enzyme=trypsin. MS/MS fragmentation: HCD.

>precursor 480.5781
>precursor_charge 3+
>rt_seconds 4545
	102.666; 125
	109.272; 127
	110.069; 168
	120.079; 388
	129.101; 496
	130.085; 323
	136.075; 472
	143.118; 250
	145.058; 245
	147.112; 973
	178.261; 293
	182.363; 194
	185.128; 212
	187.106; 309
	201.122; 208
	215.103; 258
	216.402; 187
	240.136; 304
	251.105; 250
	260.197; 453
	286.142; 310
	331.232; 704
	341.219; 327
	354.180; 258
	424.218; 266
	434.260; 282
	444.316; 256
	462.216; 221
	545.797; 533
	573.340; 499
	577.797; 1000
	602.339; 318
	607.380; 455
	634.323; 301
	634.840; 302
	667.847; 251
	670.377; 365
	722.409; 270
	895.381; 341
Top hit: DGLM(+15.99)REDYIALK, near certain, 99%
Molecular formula: C62H102N16O21S | Monoisotopic mass: 1438.7126 Da | Precursor error: -0.1 ppm | Bond coverage: 7 of 11 | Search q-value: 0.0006 | Measured neutral mass: 1438.712 Da
Peaks accounted for: 129.101 y1-H2O, 130.085 y1-NH3, 136.075 Y immonium, 147.112 y1, 260.197 y2, 286.142 b3, 331.232 y3, 444.316 y4, 545.797 y9-CH4SO++, 577.797 y9++, 607.380 y5, 722.409 y6